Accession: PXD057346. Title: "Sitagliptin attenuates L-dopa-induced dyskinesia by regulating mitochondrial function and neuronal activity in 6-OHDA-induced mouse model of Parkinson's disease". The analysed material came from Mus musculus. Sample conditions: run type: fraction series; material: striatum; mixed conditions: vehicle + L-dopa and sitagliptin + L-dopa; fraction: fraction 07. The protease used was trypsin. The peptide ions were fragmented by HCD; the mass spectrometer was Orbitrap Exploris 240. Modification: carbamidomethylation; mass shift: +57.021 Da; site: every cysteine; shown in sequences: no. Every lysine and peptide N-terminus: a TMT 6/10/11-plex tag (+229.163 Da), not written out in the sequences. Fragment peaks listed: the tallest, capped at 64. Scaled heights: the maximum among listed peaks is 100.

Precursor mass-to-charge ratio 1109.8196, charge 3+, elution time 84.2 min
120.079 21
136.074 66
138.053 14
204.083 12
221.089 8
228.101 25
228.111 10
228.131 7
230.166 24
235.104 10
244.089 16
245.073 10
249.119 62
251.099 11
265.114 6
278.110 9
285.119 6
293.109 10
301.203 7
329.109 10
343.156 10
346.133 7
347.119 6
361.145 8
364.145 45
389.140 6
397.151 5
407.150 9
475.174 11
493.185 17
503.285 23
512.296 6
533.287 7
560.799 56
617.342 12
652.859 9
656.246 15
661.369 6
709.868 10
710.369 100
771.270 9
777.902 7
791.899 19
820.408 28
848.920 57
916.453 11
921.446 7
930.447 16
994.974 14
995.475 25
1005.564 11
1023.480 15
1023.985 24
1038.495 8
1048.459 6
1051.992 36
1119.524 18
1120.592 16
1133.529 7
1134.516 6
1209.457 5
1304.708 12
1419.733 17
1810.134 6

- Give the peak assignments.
  301.203 b1 +A, 533.287 b3 +TM, 1005.564 b5 +KD, 503.285 b5²⁺, 1120.592 b6 +D, 560.799 b6²⁺, 617.342 b7²⁺ +L, 1304.708 b8 +A, 652.859 b8²⁺, 1419.733 b9 +D, 710.369 b9²⁺, 791.899 b10²⁺ +Y, 820.408 b11²⁺ +G, 848.920 b12²⁺ +G, 930.447 b13²⁺ +Y, 994.974 b14²⁺ +E, 1023.480 b15²⁺ +G, 1051.992 b16²⁺ +G, 1133.529 b17²⁺ +Y, 249.119 y2-CH4SO, 364.145 y3-CH4SO, 493.185 y4-CH4SO, 656.246 y5-CH4SO, 771.270 y6-CH4SO, 921.446 b13-H2O²⁺, 221.089 int. YG, 228.131 int. VQ, 244.089 int. QD, 245.073 int. ED, 265.114 int. YE-CO, 278.110 int. YGG, 293.109 int. YE, 343.156 int. VQD, 407.150 int. QDY, 120.079 imm(F), 136.074 imm(Y), 230.166 cleaved tag, 995.475 b14²⁺ iso1, 1023.985 b15²⁺ iso1

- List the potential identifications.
  ATMKDDLADYGGYEGGYVQDYEDFM(ox) [confident]